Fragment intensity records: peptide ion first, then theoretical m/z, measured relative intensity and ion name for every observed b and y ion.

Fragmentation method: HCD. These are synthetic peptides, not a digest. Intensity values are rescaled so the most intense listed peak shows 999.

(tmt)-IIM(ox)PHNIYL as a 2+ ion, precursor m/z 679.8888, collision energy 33
295.1652; 50 <y2> | 343.2543; 30 <b1> | 419.2463; 170 <b5 2+> | 456.3383; 50 <b2> | 476.2678; 999 <b6 2+>
532.8098; 420 <b7 2+> | 603.3737; 110 <b3> | 614.3415; 90 <b8 2+> | 756.4039; 10 <y6> | 837.4854; 30 <b5>

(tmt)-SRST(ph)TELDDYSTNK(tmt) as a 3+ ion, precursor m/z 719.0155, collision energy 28
371.1783; 70 <b4 2+> | 376.2757; 320 <y1> | 421.7022; 80 <b5 2+> | 486.2235; 210 <b6 2+> | 490.3187; 270 <y2>
542.7655; 230 <b7 2+> | 591.3663; 390 <y3> | 592.8035; 60 <y8 2+> | 600.2790; 619 <b8 2+> | 657.3248; 180 <y9 2+>
657.7924; 999 <b9 2+> | 678.3984; 579 <y4> | 739.3241; 270 <b10 2+> | 782.8401; 70 <b11 2+> | 841.4617; 559 <y5>
956.4886; 340 <y6> | 1071.5156; 90 <y7> | 1184.5996; 110 <y8>

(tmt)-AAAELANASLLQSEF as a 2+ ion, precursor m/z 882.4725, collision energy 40
166.0863; 90 <y1> | 301.2073; 120 <b1> | 372.2444; 160 <b2> | 443.2816; 200 <b3> | 572.3242; 999 <b4>
685.4082; 819 <b5> | 756.4453; 679 <b6> | 870.4882; 280 <b7> | 941.5254; 170 <b8> | 1028.5574; 170 <b9>
1141.6415; 30 <b10>

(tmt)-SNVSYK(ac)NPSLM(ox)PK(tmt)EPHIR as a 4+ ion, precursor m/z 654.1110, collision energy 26
175.1190; 40 <y1> | 261.6610; 20 <y4 2+> | 418.2393; 20 <y8 3+> | 431.2452; 40 <b2> | 475.7609; 110 <b6 2+>
517.2956; 350 <y11 3+> | 522.3147; 50 <y4> | 530.3136; 130 <b3> | 532.7823; 30 <b7 2+> | 553.3376; 110 <y7 2+>
555.3099; 60 <y12 3+> | 581.3087; 20 <b8 2+> | 612.0117; 70 <y13 3+> | 617.3456; 240 <b4> | 626.8553; 80 <y8 2+>
655.0289; 190 <b13 3+> | 666.3661; 50 <y14 3+> | 683.3973; 80 <y9 2+> | 726.9133; 80 <y10 2+> | 728.3997; 30 <y16 3+>
775.4398; 999 <y11 2+> | 780.4089; 250 <b5> | 832.4612; 410 <y12 2+> | 917.5140; 100 <y13 2+> | 950.5145; 100 <b6>
999.0457; 40 <y14 2+> | 1064.5574; 110 <b7>

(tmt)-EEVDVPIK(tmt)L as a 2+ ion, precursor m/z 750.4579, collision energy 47
359.2128; 410 <b1> | 488.2554; 470 <b2> | 489.3598; 240 <y2> | 587.3238; 110 <b3> | 602.4438; 40 <y3>
699.4966; 230 <y4> | 702.3508; 999 <b4> | 798.5651; 40 <y5> | 801.4192; 100 <b5> | 898.4719; 20 <b6>

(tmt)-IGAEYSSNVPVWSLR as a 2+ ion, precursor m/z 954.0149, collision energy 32
175.1190; 599 <y1> | 343.2543; 999 <b1> | 400.2757; 400 <b2> | 471.3128; 400 <b3> | 561.3143; 200 <y4>
600.3555; 599 <b4> | 757.4355; 799 <y6> | 763.4188; 400 <b5> | 850.4508; 200 <b6> | 1051.5258; 799 <b8>
1057.5789; 200 <y9> | 1144.6110; 400 <y10> | 1150.5941; 999 <b9> | 1307.6743; 599 <y11> | 1346.7153; 200 <b11>
1436.7168; 200 <y12> | 1564.7754; 999 <y14>

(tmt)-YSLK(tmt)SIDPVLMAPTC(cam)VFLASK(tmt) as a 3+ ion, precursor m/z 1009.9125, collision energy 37
376.2757; 140 <y1> | 393.2336; 40 <b1> | 463.3078; 160 <y2> | 475.8074; 40 <b4 2+> | 480.2656; 30 <b2>
519.3234; 80 <b5 2+> | 534.3448; 180 <y3> | 575.8654; 60 <b6 2+> | 593.3496; 20 <b3> | 633.3789; 999 <b7 2+>
647.4290; 120 <y4> | 681.9053; 120 <b8 2+> | 731.4395; 260 <b9 2+> | 787.9816; 220 <b10 2+> | 794.4974; 170 <y5>
853.5018; 80 <b11 2+> | 889.0203; 40 <b12 2+> | 893.5658; 50 <y6> | 950.6075; 40 <b4> | 1037.6395; 40 <b5>
1053.5964; 40 <y7> | 1150.7236; 30 <b6> | 1154.6440; 30 <y8> | 1251.6969; 140 <y9> | 1265.7506; 170 <b7>
1322.7340; 40 <y10> | 1453.7744; 20 <y11> | 1461.8717; 20 <b9> | 1566.8585; 10 <y12> | 1574.9558; 20 <b10>
1705.9963; 10 <b11> | 1762.9797; 20 <y14>

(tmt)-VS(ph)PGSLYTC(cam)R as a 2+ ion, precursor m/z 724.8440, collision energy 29
175.1190; 230 <y1> | 329.2386; 330 <b1> | 335.1496; 60 <y2> | 436.1973; 70 <y3> | 496.2370; 310 <b2>
599.2606; 80 <y4> | 650.3112; 40 <b4> | 712.3447; 70 <y5> | 799.3767; 60 <y6> | 850.4273; 20 <b6>
856.3982; 30 <y7> | 953.4509; 999 <y8> | 1013.4906; 20 <b7> | 1274.5690; 20 <b9>

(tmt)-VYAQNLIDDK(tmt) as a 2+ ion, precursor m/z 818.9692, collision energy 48
329.2386; 999 <b1> | 376.2757; 480 <y1> | 491.3027; 200 <y2> | 492.3019; 509 <b2> | 563.3391; 210 <b3>
606.3297; 60 <y3> | 691.3976; 130 <b4> | 719.4137; 30 <y4> | 805.4406; 100 <b5> | 832.4977; 10 <y5>
918.5247; 10 <b6> | 946.5406; 10 <y6>

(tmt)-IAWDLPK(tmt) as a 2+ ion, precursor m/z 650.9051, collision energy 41
343.2543; 480 <b1> | 376.2757; 310 <y1> | 414.2914; 370 <b2> | 473.3285; 999 <y2> | 586.4125; 250 <y3>
600.3707; 80 <b3> | 701.4395; 80 <y4> | 715.3976; 729 <b4> | 828.4817; 80 <b5> | 887.5188; 40 <y5>
958.5559; 50 <y6>

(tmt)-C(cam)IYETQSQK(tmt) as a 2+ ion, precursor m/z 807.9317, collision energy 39
376.2757; 729 <y1> | 390.2009; 999 <b1> | 503.2849; 400 <b2> | 591.3663; 450 <y3> | 666.3483; 320 <b3>
719.4249; 170 <y4> | 795.3909; 410 <b4> | 820.4726; 250 <y5> | 896.4385; 200 <b5> | 949.5152; 150 <y6>
1024.4971; 170 <b6> | 1111.5292; 80 <b7> | 1112.5785; 120 <y7> | 1225.6626; 60 <y8> | 1239.5876; 50 <b8>

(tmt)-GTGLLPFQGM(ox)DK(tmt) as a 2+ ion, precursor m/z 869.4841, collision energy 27
287.1917; 40 <b1> | 376.2757; 589 <y1> | 388.2393; 80 <b2> | 445.2608; 50 <b3> | 491.3027; 40 <y2>
534.2733; 60 <y7 2+> | 558.3448; 350 <b4> | 590.8153; 30 <y8 2+> | 638.3381; 10 <y3> | 671.4290; 999 <b5>
695.3596; 100 <y4> | 768.4817; 20 <b6> | 823.4181; 40 <y5> | 915.5501; 50 <b7> | 970.4865; 20 <y6>
1043.6086; 70 <b8> | 1067.5393; 420 <y7> | 1180.6234; 50 <y8> | 1350.7289; 20 <y10> | 1362.6925; 100 <b11>
1451.7766; 10 <y11>

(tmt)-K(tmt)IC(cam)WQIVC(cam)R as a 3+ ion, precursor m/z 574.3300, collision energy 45
175.1190; 999 <y1> | 294.2177; 450 <b1 2+> | 335.1496; 260 <y2> | 350.7597; 300 <b2 2+> | 430.7751; 949 <b3 2+>
434.2180; 290 <y3> | 523.8147; 370 <b4 2+> | 547.3021; 330 <y4> | 587.4281; 270 <b1> | 587.8440; 749 <b5 2+>
644.3860; 60 <b6 2+> | 675.3607; 240 <y5> | 700.5121; 60 <b2> | 860.5428; 110 <b3> | 861.4399; 280 <y6>
1021.4706; 270 <y7> | 1046.6221; 90 <b4> | 1134.5547; 240 <y8> | 1174.6807; 70 <b5>

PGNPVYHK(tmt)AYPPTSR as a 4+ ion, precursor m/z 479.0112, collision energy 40
155.0815; 320 <b2> | 175.1190; 669 <y1> | 230.6293; 80 <y4 2+> | 262.1510; 40 <y2> | 269.1244; 480 <b3>
279.1557; 110 <y5 2+> | 363.1987; 70 <y3> | 366.1772; 170 <b4> | 374.8801; 170 <b8 3+> | 383.1876; 130 <b7 2+>
398.5591; 70 <b9 3+> | 429.2453; 50 <y9 3+> | 460.2514; 549 <y4> | 465.2456; 110 <b5> | 551.2980; 40 <b13 3+>
557.3042; 999 <y5> | 561.8165; 60 <b8 2+> | 574.8349; 330 <y8 2+> | 628.3090; 100 <b6> | 643.3644; 230 <y9 2+>
720.3675; 140 <y6> | 724.8960; 240 <y10 2+> | 774.4302; 40 <y11 2+> | 791.4046; 320 <y7>